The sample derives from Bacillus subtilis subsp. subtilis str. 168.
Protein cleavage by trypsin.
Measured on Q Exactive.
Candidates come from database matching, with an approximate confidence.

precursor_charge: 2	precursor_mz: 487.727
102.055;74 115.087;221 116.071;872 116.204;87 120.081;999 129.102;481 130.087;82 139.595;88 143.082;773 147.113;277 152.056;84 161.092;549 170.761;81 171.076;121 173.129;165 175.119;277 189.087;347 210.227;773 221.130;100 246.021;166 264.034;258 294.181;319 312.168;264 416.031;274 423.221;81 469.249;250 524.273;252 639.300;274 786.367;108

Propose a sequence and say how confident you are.
STFDTEFK
Match confidence: 0.99

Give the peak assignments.
immonium E 102.06
immonium F 120.08
y1-H2O 129.10
y1-NH3 130.09
y1 147.11
a2 161.09
b2-H2O 171.08
b2 189.09
y2 294.18
y3 423.22
y4 524.27
y5 639.30
y6 786.37